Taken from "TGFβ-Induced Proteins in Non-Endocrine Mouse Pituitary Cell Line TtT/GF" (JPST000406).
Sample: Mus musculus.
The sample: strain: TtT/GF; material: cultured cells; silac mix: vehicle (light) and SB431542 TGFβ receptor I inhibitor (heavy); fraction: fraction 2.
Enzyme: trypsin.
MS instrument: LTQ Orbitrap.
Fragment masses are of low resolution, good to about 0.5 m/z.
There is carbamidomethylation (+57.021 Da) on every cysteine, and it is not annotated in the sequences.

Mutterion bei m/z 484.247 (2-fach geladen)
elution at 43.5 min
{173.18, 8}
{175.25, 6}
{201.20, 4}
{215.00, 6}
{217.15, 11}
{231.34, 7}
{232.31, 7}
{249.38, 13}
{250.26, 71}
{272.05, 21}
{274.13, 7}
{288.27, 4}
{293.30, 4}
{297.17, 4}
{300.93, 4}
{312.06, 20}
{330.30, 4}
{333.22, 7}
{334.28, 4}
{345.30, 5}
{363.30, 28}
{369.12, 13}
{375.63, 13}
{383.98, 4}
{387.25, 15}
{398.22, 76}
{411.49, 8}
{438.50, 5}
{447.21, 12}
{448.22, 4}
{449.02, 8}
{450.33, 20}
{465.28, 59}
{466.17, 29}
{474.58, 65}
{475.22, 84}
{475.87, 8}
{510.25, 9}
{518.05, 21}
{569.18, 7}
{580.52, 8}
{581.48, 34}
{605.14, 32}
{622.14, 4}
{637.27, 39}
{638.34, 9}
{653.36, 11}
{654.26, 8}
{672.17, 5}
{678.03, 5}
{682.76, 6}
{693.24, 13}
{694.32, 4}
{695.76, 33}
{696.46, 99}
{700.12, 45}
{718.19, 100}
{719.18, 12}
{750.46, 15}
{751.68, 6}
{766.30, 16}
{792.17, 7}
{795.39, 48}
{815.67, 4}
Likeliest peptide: GDVDMSLPK(+6.02) [99%]
Calculated mass: 966.4788 Da; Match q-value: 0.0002; Protein: AHNAK nucleoprotein (Ahnak, E9Q616); Species: Mus musculus; Precursor neutral mass: 966.479 Da; Order not shown by the fragments: G1-D2, P8-K9
Interpreted peaks: {"173.18": "b2", "250.26": "y2", "272.05": "b3", "345.30": "y3-H2O", "363.30": "y3", "369.12": "b4-H2O", "387.25": "b4", "398.22": "y7++", "450.33": "y4", "475.22": "prec-H2O++", "518.05": "b5", "581.48": "y5", "605.14": "b6", "696.46": "y6", "718.19": "b7", "719.18": "b7 isotope", "795.39": "y7"}